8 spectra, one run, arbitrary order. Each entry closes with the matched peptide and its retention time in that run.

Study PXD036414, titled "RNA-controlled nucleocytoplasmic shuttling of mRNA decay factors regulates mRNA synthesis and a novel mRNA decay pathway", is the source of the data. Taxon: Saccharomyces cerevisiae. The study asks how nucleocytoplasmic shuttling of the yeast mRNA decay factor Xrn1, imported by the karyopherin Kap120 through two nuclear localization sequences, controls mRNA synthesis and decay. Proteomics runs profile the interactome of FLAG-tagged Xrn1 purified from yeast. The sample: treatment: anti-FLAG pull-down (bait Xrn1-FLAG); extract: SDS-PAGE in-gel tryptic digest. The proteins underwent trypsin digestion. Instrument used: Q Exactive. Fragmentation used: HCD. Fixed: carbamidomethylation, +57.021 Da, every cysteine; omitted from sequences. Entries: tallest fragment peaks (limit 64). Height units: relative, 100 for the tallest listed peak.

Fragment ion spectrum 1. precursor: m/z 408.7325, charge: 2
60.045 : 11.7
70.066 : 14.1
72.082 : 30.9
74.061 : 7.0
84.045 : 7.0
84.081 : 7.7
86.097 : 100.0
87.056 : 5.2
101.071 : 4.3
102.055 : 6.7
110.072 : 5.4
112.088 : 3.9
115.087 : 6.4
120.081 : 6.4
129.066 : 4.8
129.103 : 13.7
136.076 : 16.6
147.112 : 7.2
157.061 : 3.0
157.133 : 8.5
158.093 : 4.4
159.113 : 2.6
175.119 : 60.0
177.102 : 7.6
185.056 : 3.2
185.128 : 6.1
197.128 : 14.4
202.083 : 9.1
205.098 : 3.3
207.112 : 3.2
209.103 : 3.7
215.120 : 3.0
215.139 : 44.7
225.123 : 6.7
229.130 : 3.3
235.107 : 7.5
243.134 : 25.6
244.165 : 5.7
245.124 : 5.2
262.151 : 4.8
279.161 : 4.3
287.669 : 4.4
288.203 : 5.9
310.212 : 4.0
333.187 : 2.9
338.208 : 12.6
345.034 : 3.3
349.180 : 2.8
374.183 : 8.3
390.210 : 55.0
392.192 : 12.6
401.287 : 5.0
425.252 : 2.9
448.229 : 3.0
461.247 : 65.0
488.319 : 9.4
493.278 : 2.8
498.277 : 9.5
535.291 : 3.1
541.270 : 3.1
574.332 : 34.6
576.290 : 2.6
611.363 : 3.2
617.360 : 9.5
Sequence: ELLAGASR
ID confidence: secure, 99%
Ions assigned:
- 60.045: imm S
- 84.045: imm E-H2O
- 86.097: imm L/I
- 101.071: int. AG-CO
- 102.055: a1
- 112.088: imm R-NH3
- 129.066: int. AG
- 157.133: int. LA-CO
- 158.093: y1-NH3
- 175.119: y1
- 185.128: int. LA
- 215.139: a2
- 225.123: b2-H2O
- 243.134: b2
- 245.124: y2-NH3
- 262.151: y2
- 287.669: y6++
- 333.187: y3
- 338.208: b3-H2O
- 390.210: y4
- 461.247: y5
- 574.332: y6
RT: 60.1 min

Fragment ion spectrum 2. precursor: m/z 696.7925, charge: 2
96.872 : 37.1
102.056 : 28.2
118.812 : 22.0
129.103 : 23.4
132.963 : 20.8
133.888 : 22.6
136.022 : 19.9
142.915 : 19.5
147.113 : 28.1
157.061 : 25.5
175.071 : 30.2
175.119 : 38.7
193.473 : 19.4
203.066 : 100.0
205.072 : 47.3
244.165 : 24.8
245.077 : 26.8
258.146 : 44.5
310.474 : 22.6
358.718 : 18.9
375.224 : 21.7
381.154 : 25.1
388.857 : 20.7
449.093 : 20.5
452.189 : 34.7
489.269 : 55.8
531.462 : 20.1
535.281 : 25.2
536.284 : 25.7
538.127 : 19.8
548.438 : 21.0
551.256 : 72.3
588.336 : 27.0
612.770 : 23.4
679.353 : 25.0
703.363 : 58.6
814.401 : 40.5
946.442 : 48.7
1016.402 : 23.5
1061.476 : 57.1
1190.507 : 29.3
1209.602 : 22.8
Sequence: SDEDDQDVNVEK
ID confidence: secure, 99%
Ions assigned:
- 102.056: imm E
- 129.103: y1-H2O
- 147.113: y1
- 175.071: a2
- 203.066: b2
- 245.077: int. DE
- 258.146: y2-H2O
- 375.224: y3
- 489.269: y4
- 588.336: y5
- 703.363: y6
- 814.401: y7-NH3
- 946.442: y8
- 1061.476: y9
RT: 53.0 min

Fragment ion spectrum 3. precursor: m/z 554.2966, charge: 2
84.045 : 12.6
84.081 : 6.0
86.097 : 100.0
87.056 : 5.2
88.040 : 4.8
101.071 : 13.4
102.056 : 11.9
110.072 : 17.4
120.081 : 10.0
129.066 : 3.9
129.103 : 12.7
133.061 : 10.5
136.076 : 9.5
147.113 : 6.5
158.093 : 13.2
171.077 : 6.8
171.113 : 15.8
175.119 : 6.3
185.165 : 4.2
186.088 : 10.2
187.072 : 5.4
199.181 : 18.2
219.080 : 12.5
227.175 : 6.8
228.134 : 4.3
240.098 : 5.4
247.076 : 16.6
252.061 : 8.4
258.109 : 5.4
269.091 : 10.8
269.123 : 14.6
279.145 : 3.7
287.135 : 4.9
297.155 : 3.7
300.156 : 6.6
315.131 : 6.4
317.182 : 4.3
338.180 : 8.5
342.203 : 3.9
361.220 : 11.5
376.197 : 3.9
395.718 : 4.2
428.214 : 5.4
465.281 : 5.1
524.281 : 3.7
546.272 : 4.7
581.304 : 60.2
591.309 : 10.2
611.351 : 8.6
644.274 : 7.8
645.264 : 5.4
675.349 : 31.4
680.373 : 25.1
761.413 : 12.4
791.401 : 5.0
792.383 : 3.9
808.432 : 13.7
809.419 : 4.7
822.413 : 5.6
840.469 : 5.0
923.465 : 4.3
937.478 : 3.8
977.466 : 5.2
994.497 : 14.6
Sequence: LGEQVGYSVR
ID confidence: secure, 99%
Ions assigned:
- 84.045: imm E-H2O
- 86.097: imm L/I
- 101.071: imm Q
- 102.056: imm E
- 136.076: imm Y
- 158.093: y1-NH3
- 171.113: b2
- 175.119: y1
- 187.072: int. GE
- 228.134: int. QV
- 240.098: int. EQ-H2O
- 258.109: int. EQ
- 300.156: b3
- 315.131: int. GEQ
- 361.220: y3
- 395.718: y7-H2O++
- 428.214: b4
- 524.281: y4
- 581.304: y5
- 680.373: y6
- 791.401: y7-NH3
- 808.432: y7
- 937.478: y8
- 977.466: y9-NH3
- 994.497: y9
RT: 68.2 min

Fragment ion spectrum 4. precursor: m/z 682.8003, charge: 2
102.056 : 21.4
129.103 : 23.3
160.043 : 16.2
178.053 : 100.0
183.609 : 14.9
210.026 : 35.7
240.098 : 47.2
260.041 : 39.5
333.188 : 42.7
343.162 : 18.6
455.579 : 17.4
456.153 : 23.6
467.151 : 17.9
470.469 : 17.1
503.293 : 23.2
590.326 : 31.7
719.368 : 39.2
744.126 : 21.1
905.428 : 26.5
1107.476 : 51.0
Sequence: EQSDGEESAVASR
ID confidence: secure, 99%
Ions assigned:
- 102.056: a1
- 240.098: b2-H2O
- 333.188: y3
- 503.293: y5
- 590.326: y6
- 719.368: y7
- 905.428: y9
RT: 50.7 min

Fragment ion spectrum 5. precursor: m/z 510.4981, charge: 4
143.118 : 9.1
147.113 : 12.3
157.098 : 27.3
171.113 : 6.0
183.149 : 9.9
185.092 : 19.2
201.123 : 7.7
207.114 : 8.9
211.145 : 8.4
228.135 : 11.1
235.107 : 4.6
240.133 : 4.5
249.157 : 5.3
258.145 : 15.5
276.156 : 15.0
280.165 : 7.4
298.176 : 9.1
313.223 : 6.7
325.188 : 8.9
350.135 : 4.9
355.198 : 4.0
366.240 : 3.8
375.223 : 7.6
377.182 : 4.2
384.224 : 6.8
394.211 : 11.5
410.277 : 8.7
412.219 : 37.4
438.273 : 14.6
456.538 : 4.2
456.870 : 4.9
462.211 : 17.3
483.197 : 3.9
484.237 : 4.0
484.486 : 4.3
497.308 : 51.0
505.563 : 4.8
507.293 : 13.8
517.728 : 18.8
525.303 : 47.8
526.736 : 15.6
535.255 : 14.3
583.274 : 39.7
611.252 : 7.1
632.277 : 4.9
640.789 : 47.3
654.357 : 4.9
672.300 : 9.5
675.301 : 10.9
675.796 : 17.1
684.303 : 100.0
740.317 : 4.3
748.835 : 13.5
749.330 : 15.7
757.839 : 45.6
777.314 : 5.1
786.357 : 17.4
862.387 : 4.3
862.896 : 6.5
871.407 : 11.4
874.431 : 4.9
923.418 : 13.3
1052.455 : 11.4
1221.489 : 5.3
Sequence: SPLGGIFSDIEHNHCVEK
ID confidence: secure, 99%
Ions assigned:
- 143.118: int. LG-CO
- 147.113: y1
- 157.098: a2
- 171.113: int. LG
- 183.149: int. PL-CO
- 185.092: b2
- 207.114: int. FS-CO
- 211.145: int. PL
- 228.135: int. LGG
- 235.107: int. FS
- 258.145: y2-H2O
- 276.156: y2
- 280.165: b3-H2O
- 298.176: b3
- 325.188: int. PLGG
- 350.135: int. FSD
- 355.198: b4
- 375.223: y3
- 384.224: a5
- 394.211: b5-H2O
- 412.219: b5
- 438.273: int. PLGGI
- 456.538: y11+++
- 456.870: y11+++ 13C
- 462.211: y7++
- 497.308: a6
- 505.563: y12+++
- 507.293: b6-H2O
- 517.728: y8-H2O++
- 525.303: b6
- 526.736: y8++
- 535.255: y4
- 583.274: y9++
- 632.277: y10-NH3++
- 640.789: y10++
- 654.357: b7-H2O
- 675.301: y11-H2O++
- 675.796: y11-NH3++
- 684.303: y11++
- 748.835: y12-H2O++
- 749.330: y12-NH3++
- 757.839: y12++
- 786.357: y6
- 862.896: y15-NH3++
- 871.407: y15++
- 874.431: b9
- 923.418: y7
- 1052.455: y8
RT: 95.4 min

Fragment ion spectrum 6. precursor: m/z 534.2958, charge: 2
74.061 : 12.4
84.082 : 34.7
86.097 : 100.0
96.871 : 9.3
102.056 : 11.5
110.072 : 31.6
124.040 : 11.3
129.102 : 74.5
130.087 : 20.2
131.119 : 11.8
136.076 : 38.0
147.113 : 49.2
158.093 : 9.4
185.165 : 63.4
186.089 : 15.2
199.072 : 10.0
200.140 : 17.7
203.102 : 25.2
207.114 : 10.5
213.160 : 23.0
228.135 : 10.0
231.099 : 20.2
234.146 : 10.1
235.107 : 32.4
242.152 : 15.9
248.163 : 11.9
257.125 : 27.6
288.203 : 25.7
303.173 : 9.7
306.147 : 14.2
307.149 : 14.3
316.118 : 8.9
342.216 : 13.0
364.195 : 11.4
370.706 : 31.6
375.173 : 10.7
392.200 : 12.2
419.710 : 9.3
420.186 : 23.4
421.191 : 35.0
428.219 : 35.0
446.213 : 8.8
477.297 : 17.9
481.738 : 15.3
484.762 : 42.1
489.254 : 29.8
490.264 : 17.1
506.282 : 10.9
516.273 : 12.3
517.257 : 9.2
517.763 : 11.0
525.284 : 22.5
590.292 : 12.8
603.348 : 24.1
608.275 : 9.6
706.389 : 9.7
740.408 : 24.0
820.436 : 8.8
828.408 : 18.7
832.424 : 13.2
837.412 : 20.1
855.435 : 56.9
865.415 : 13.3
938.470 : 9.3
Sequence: VLDHLQNTK
ID confidence: secure, 99%
Ions assigned:
- 74.061: imm T
- 84.082: imm K-NH3
- 86.097: imm L/I
- 110.072: imm H
- 129.102: y1-H2O
- 130.087: y1-NH3
- 147.113: y1
- 185.165: a2
- 213.160: b2
- 242.152: int. LQ
- 248.163: y2
- 370.706: y6++
- 419.710: y7-NH3++
- 428.219: y7++
- 484.762: y8++
- 490.264: y4
- 603.348: y5
- 706.389: b6
- 740.408: y6
- 820.436: b7
- 855.435: y7
RT: 54.4 min

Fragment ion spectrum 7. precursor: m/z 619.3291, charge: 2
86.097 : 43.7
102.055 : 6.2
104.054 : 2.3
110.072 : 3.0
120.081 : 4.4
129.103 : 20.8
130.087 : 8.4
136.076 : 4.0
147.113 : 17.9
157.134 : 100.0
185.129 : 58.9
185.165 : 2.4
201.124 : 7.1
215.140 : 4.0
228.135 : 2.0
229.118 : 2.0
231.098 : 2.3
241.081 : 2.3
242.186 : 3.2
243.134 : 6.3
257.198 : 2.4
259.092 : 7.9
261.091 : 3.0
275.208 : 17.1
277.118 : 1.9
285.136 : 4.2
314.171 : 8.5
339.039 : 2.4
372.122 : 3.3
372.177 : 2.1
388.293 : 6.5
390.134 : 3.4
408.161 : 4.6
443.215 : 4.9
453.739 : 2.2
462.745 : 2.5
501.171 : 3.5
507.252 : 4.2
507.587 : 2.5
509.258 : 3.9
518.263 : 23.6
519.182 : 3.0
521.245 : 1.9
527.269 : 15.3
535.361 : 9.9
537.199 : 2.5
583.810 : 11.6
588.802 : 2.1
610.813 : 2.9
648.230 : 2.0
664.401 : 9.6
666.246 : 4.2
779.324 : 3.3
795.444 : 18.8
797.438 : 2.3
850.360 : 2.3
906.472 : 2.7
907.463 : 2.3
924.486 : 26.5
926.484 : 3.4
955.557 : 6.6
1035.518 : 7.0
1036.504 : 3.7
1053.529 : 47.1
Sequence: ALEEMEFIKK
ID confidence: secure, 99%
Ions assigned:
- 86.097: imm L/I
- 102.055: imm E
- 104.054: imm M
- 120.081: imm F
- 129.103: y1-H2O
- 130.087: y1-NH3
- 147.113: y1
- 157.134: a2
- 185.129: b2
- 215.140: int. LE-CO
- 231.098: int. EE-CO
- 241.081: int. EE-H2O
- 242.186: int. IK
- 243.134: int. LE
- 257.198: y2-H2O
- 259.092: int. EE
- 261.091: int. EM
- 275.208: y2
- 277.118: int. EF
- 314.171: b3
- 372.122: int. EEM-H2O
- 372.177: int. LEE
- 388.293: y3
- 390.134: int. EEM
- 408.161: int. MEF
- 443.215: b4
- 453.739: y7-H2O++
- 462.745: y7++
- 518.263: y8-H2O++
- 521.245: int. MEFI
- 527.269: y8++
- 535.361: y4
- 537.199: int. EMEF
- 583.810: y9++
- 610.813: precursor-NH3++
- 664.401: y5
- 795.444: y6
- 850.360: b7
- 906.472: y7-H2O
- 907.463: y7-NH3
- 924.486: y7
- 1035.518: y8-H2O
- 1036.504: y8-NH3
- 1053.529: y8
RT: 80.9 min

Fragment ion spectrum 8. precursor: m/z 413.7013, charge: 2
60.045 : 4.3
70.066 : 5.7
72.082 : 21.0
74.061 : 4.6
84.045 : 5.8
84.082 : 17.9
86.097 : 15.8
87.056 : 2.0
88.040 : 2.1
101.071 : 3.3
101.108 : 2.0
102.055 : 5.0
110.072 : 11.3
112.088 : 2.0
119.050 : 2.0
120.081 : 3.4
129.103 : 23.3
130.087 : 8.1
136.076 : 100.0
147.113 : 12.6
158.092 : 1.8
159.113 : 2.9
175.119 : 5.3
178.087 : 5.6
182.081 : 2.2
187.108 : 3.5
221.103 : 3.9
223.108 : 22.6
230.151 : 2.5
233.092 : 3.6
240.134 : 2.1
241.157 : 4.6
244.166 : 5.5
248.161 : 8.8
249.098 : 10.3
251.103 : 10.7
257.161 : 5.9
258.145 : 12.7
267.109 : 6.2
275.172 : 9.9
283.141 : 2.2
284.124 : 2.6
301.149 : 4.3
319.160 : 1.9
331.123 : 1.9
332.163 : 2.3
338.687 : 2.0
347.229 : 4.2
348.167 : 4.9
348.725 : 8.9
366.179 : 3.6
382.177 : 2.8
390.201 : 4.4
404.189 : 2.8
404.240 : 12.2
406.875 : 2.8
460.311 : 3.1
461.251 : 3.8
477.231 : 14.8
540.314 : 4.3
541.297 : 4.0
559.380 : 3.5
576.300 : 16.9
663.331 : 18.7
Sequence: YSVSDQK
ID confidence: secure, 99%
Ions assigned:
- 60.045: imm S
- 72.082: imm V
- 84.045: imm Q-NH3
- 84.082: imm K-NH3
- 88.040: imm D
- 101.071: imm Q
- 101.108: imm K
- 129.103: y1-H2O
- 130.087: y1-NH3
- 136.076: imm Y
- 147.113: y1
- 159.113: int. SV-CO
- 187.108: int. SV
- 223.108: a2
- 233.092: b2-H2O
- 251.103: b2
- 257.161: y2-H2O
- 258.145: y2-NH3
- 275.172: y2
- 331.123: int. SDQ
- 390.201: y3
- 477.231: y4
- 576.300: y5
- 663.331: y6
RT: 48.5 min